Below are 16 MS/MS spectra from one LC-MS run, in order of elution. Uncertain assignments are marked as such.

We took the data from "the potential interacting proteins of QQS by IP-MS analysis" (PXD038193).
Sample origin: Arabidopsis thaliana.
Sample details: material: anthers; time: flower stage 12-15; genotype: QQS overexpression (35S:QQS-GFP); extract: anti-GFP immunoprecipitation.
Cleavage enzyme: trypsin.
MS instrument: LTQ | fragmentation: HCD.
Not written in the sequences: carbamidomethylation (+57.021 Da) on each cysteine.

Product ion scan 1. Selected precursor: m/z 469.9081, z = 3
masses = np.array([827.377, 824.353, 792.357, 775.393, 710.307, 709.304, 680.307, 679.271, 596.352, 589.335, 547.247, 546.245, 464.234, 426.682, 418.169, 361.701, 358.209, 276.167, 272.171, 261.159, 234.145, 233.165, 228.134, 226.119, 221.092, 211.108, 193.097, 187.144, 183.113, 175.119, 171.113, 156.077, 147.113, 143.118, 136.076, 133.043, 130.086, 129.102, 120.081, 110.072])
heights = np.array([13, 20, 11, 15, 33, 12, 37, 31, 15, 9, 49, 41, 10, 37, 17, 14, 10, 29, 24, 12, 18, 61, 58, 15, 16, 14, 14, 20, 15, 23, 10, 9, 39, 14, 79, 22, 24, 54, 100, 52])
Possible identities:
#1 CPTIVDHHTISK - 90%
Calculated monoisotopic mass: 1406.6976 Da | Error: +3.4 ppm | Bond coverage: 3 of 11 | Order not shown by the fragments: C1-D6, H7-I10
Peak identities:
* 129.102 = y1-H2O
* 110.072 = Imm-H
* 147.113 = y1
* 130.086 = y1-NH3
* 133.043 = a1
* 234.145 = y2
* 361.701 = y6 2+
* 464.234 = parent-NH3 3+

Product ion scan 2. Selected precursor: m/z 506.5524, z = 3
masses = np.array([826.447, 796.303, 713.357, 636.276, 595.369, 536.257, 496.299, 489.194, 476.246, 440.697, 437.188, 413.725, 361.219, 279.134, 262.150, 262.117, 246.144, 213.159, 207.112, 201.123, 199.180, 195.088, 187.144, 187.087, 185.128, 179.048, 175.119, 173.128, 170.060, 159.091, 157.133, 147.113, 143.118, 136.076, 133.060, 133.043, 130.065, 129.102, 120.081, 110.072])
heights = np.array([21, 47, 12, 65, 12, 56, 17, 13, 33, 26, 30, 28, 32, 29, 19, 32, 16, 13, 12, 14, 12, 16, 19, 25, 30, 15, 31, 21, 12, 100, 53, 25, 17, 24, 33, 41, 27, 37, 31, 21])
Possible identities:
#1 GHNGAVWCCDVSR - 99%
Calculated monoisotopic mass: 1516.6300 Da | Error: +3.6 ppm | Bond coverage: 9 of 12 | Order not shown by the fragments: G1-H2, N3-A5
Peak identities:
* 159.091 = Imm-W
* 636.276 = y5
* 536.257 = b6
* 796.303 = y6
* 133.043 = Imm-C(cam)
* 476.246 = y4
* 361.219 = y3
* 175.119 = y1
* 437.188 = b5
* 110.072 = Imm-H
* 262.150 = y2
* 195.088 = b2

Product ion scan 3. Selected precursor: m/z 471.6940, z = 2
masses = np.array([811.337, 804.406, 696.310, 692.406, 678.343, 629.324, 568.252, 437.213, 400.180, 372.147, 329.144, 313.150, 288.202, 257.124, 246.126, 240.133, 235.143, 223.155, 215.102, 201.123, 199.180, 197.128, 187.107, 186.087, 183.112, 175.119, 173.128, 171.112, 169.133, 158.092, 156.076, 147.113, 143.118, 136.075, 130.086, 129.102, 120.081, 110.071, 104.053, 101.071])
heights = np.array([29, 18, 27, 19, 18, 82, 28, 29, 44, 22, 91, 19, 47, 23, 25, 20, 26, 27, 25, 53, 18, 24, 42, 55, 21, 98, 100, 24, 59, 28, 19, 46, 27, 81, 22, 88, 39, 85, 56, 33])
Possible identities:
#1 MDQMFDR - 99%
Calculated monoisotopic mass: 941.3735 Da | Error: -0.1 ppm | Bond coverage: 5 of 6 | Order not shown by the fragments: F5-D6
Peak identities:
* 175.119 = y1
* 104.053 = Imm-M
* 120.081 = Imm-F
* 101.071 = Imm-Q
* 437.213 = y3
* 811.337 = y6
* 158.092 = y1-NH3
* 568.252 = y4
* 696.310 = y5

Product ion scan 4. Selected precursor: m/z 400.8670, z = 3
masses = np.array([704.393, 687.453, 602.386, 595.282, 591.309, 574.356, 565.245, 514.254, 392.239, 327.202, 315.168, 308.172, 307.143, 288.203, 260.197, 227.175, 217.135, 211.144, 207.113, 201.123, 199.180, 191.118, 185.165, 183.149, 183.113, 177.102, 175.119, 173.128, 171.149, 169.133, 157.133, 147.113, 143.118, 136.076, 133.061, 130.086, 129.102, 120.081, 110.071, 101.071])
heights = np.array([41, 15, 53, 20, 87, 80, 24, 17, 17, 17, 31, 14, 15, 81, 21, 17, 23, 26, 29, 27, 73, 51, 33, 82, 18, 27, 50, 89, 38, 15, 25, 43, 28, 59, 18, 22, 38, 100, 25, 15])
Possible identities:
#1 VVLMEDHMAR - 60%
Peak identities:
* 175.119 = y1
* 171.149 = a2
* 110.071 = Imm-H
* 514.254 = y4

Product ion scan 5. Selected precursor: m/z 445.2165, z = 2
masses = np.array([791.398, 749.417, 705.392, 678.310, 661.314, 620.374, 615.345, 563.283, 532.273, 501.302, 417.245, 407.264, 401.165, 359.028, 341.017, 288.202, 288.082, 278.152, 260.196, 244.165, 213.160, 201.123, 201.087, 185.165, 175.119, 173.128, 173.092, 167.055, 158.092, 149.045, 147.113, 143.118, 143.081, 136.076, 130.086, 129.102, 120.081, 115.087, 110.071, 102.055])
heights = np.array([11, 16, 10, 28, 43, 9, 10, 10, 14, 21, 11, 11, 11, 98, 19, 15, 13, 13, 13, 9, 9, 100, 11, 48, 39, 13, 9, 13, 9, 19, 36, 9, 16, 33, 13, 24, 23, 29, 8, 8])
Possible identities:
#1 DIEDEIR - 99%
Calculated monoisotopic mass: 888.4189 Da | Error: -0.5 ppm | Bond coverage: 5 of 6 | Order not shown by the fragments: D1-I2
Peak identities:
* 201.123 = a2
* 661.314 = y5
* 175.119 = y1
* 288.202 = y2
* 532.273 = y4
* 417.245 = y3
* 158.092 = y1-NH3
* 102.055 = Imm-E

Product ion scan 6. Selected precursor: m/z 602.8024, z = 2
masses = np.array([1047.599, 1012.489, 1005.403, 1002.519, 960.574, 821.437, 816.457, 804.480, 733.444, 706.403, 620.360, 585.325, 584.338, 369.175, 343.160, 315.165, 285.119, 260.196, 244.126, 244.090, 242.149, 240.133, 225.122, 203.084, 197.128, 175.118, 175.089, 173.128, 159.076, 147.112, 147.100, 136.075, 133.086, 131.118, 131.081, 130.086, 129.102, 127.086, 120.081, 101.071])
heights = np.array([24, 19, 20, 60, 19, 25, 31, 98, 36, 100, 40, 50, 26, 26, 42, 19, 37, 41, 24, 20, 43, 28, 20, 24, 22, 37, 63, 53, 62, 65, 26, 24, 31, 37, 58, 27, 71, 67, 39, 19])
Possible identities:
#1 AMGETNALLER - 90%
Calculated monoisotopic mass: 1203.5918 Da | Error: -1.3 ppm | Bond coverage: 3 of 10 | Order not shown by the fragments: A1-M2, G3-E4, T5-E10
Peak identities:
* 175.089 = a2
* 1002.519 = y9
* 175.118 = y1
* 816.457 = y7
* 584.338 = y5-NH3
* 203.084 = b2
* 1012.489 = b10-H2O

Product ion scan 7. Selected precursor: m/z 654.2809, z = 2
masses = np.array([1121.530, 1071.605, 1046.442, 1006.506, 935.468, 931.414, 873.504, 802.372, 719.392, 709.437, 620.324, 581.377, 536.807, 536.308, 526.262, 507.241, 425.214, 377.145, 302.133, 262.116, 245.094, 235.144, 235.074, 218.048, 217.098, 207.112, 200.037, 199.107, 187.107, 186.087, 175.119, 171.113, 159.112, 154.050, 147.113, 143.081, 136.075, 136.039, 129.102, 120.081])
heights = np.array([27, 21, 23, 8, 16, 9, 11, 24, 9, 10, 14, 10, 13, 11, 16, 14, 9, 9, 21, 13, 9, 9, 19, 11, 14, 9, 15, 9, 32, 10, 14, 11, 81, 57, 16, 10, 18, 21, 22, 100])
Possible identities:
#1 FNDEFETSYR - 99%
Calculated monoisotopic mass: 1306.5466 Da | Error: +0.5 ppm | Bond coverage: 6 of 9 | Order not shown by the fragments: F1-N2, F5-E6, S8-Y9
Peak identities:
* 120.081 = Imm-F
* 802.372 = y6
* 1046.442 = y8
* 136.075 = Imm-Y
* 526.262 = y4
* 175.119 = y1
* 262.116 = b2
* 245.094 = b2-NH3
* 931.414 = y7
* 377.145 = b3
* 425.214 = y3
Likely co-fragmented peptide: SVDASEVLSSADK/2 at m/z 654.32, with y1 147.113, b2 187.107, b3 302.133, y5 507.241, y6 620.324, y7 719.392, y9 935.468, y10 1006.506, y11 1121.530

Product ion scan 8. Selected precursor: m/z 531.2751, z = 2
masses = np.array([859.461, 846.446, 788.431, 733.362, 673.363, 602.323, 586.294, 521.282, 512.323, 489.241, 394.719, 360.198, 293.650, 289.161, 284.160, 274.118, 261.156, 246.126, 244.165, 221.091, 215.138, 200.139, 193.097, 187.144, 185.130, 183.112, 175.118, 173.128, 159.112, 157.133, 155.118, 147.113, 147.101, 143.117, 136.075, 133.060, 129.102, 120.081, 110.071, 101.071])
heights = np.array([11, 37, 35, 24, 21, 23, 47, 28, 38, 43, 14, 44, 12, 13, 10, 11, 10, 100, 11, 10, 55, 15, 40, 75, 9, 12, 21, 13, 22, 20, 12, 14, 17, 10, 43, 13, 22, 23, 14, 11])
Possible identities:
#1 CLPSVMLNK - 90%
Calculated monoisotopic mass: 1060.5409 Da | Error: -5.0 ppm | Bond coverage: 3 of 8 | Order not shown by the fragments: C1-L2, P3-L7
Peak identities:
* 246.126 = a2
* 788.431 = y7
* 129.102 = y1-H2O
* 673.363 = y6-H2O
* 147.113 = y1
* 394.719 = y7 2+
* 274.118 = b2
* 261.156 = y2
* 284.160 = internal-PSV
Likely co-fragmented peptide: TIIFPEANR/2 at m/z 530.79, with y1 175.118, b2 215.138, y2 289.161, y3 360.198, y4 489.241, y5 586.294, y6 733.362, y7 846.446

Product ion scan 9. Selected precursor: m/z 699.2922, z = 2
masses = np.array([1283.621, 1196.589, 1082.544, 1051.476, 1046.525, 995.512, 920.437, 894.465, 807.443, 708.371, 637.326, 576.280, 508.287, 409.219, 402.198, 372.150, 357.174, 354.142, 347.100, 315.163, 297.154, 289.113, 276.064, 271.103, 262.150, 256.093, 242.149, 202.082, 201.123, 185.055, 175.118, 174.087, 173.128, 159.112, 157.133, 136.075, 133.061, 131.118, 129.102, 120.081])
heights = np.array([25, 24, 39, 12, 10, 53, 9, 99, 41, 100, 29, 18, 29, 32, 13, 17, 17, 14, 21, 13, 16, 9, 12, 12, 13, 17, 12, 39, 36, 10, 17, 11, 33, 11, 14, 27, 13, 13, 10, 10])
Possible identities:
#1 DCAMLVMDEADK - 90%
Calculated monoisotopic mass: 1396.5673 Da | Error: +1.8 ppm | Bond coverage: 3 of 11 | Order not shown by the fragments: D1-C2, L5-K12
Peak identities:
* 347.100 = b3
* 315.163 = y3-H2O
* 276.064 = b2
* 1051.476 = y9
* 129.102 = y1-H2O
* 920.437 = y8

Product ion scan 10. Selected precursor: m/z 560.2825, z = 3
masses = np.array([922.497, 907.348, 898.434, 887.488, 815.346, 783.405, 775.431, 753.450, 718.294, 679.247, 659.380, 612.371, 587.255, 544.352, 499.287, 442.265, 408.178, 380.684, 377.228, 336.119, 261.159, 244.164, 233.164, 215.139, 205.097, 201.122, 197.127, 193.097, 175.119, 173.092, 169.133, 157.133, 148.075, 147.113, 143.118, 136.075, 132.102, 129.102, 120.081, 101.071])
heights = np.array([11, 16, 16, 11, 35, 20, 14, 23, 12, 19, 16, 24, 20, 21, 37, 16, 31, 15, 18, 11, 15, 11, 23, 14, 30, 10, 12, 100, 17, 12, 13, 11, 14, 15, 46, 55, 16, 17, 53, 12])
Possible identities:
#1 HYSSM[+15.9949]GLDLVNGTIR - 90%
Calculated monoisotopic mass: 1677.8145 Da | Error: +6.7 ppm | Bond coverage: 5 of 14 | Order not shown by the fragments: H1-G6, V10-I14
Peak identities:
* 136.075 = Imm-Y
* 679.247 = b6
* 175.119 = y1
* 907.348 = b8
* 659.380 = y6
* 887.488 = y8

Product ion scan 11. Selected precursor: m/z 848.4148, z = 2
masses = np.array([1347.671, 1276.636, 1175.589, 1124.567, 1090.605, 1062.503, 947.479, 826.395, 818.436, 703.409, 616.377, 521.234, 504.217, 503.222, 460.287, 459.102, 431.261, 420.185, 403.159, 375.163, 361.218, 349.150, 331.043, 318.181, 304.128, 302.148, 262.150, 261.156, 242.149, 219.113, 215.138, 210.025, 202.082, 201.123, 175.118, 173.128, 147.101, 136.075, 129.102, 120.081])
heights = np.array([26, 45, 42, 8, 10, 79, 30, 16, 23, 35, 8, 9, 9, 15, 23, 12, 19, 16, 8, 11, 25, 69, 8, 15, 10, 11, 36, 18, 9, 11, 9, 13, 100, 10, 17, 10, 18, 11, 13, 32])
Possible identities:
#1 SNFATLDEDSGVVVSR - 99%
Calculated monoisotopic mass: 1694.8111 Da | Error: +2.3 ppm | Bond coverage: 13 of 15 | Order not shown by the fragments: S1-N2, G11-V12
Peak identities:
* 202.082 = b2
* 1062.503 = y10
* 349.150 = b3
* 1276.636 = y12
* 1175.589 = y11
* 262.150 = y2
* 703.409 = y7
* 120.081 = Imm-F
* 947.479 = y9
* 1347.671 = y13
* 361.218 = y3
* 818.436 = y8
* 460.287 = y4
* 175.118 = y1
* 420.185 = b4
* 503.222 = b5-H2O
* 219.113 = internal-FA
* 521.234 = b5
* 215.138 = internal-TL
* 616.377 = y6
* 403.159 = b4-NH3

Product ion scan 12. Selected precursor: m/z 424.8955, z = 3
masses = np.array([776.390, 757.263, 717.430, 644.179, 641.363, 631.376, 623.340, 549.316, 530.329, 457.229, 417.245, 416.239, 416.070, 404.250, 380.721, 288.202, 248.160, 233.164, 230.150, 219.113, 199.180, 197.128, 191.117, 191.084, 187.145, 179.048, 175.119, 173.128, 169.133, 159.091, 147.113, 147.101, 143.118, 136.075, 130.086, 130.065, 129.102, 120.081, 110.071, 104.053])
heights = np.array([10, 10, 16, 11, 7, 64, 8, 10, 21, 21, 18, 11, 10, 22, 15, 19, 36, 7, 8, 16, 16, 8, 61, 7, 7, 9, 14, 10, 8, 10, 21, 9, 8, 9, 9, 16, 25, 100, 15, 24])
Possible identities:
#1 IFVHGLGWDTK - 90%
Calculated monoisotopic mass: 1271.6663 Da | Error: -1.2 ppm | Bond coverage: 4 of 10 | Order not shown by the fragments: I1-V3, G5-D9
Peak identities:
* 120.081 = Imm-F
* 248.160 = y2
* 129.102 = y1-H2O
* 457.229 = y8 2+
* 147.113 = y1
* 110.071 = Imm-H
* 159.091 = Imm-W
* 776.390 = y7
* 130.086 = y1-NH3
* 230.150 = y2-H2O
* 233.164 = a2

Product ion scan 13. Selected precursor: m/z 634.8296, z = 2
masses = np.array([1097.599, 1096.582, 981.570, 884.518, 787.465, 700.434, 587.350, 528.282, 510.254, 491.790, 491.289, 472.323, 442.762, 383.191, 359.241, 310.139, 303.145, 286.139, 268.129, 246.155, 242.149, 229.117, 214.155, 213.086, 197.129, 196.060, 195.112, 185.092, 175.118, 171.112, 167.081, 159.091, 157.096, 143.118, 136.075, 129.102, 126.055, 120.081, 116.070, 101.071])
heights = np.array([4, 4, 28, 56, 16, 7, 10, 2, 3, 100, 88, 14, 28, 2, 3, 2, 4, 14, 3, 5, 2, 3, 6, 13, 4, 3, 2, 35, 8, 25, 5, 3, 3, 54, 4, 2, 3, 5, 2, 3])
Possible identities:
#1 QIQELESFFK - 60%
Peak identities:
* 214.155 = a2
* 120.081 = Imm-F
* 101.071 = a1
* 242.149 = b2
* 129.102 = y1-H2O
* 528.282 = y4
Likely co-fragmented peptide: GIDPPSLDLLAR/2 at m/z 633.86, with b2 171.112, y1 175.118, y2 246.155, b3 286.139, y3 359.241, b4 383.191, y4 472.323, y5 587.350, y6 700.434, y7 787.465, y8 884.518, y9 981.570

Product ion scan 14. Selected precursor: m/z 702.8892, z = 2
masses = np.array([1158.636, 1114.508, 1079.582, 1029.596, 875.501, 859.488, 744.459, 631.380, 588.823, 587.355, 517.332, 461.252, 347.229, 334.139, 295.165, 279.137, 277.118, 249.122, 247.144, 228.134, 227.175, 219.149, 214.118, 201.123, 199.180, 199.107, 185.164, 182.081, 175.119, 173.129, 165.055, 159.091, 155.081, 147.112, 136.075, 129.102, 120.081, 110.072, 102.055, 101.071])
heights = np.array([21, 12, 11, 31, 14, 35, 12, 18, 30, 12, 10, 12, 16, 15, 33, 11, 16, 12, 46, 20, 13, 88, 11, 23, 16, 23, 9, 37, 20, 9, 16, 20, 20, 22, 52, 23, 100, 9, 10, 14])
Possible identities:
#1 VFEGIDINGITVK - 99%
Calculated monoisotopic mass: 1403.7660 Da | Error: -1.6 ppm | Bond coverage: 8 of 12 | Order not shown by the fragments: V1-F2, G4-I5, G9-I10, T11-V12
Peak identities:
* 120.081 = Imm-F
* 219.149 = a2
* 247.144 = b2
* 859.488 = y8
* 1029.596 = y10
* 201.123 = internal-TV
* 129.102 = y1-H2O
* 147.112 = y1
* 1158.636 = y11
* 228.134 = internal-IN
* 631.380 = y6
* 277.118 = internal-FE
* 347.229 = y3
* 334.139 = internal-FEG
* 249.122 = internal-FE-CO
* 744.459 = y7
* 102.055 = Imm-E
* 517.332 = y5
* 173.129 = internal-TV-CO

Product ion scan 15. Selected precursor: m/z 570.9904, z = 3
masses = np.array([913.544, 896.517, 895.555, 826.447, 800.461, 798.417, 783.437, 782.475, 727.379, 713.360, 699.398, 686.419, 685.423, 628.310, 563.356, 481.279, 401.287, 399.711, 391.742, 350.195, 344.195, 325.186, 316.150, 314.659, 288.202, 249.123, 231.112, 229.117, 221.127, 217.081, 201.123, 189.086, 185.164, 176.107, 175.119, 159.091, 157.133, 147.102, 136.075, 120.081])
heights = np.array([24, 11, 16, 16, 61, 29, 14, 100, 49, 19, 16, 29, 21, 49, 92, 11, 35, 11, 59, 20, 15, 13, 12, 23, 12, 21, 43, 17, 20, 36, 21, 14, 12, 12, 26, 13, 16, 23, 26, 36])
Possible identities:
#1 VPQVGM[+15.9949]VAINDGILLR - 99%
Calculated monoisotopic mass: 1709.9498 Da | Error: -0.3 ppm | Bond coverage: 10 of 15 | Order not shown by the fragments: V1-Q3, V4-G5, D11-I13
Peak identities:
* 800.461 = y7
* 628.310 = b6
* 727.379 = b7
* 401.287 = y3
* 686.419 = y6
* 798.417 = b8
* 175.119 = y1
* 913.544 = y8
* 783.437 = y7-NH3
* 325.186 = b3
* 288.202 = y2
* 896.517 = y8-NH3
* 481.279 = b5

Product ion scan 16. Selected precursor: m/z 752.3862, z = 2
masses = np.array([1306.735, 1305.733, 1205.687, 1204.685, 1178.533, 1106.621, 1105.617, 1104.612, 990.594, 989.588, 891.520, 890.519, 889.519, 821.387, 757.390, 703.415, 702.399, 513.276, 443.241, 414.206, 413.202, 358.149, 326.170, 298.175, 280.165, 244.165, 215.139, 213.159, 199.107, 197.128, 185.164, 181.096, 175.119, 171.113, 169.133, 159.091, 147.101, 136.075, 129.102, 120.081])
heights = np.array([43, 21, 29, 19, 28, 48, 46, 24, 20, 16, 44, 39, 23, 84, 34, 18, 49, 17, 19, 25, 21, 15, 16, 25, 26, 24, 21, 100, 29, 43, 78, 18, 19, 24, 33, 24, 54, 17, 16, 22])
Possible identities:
#1 VLLGGGWPEMVM[+15.9949]AK - 40%
#2 VLLGGGWPEM[+15.9949]VMAK - 20%
Peak identities, assuming the first:
* 213.159 = b2
* 821.387 = y7
* 185.164 = a2
* 757.390 = y7-CH4SO
* 1178.533 = y11
* 159.091 = Imm-W
* 129.102 = y1-H2O
* 358.149 = internal-GGGW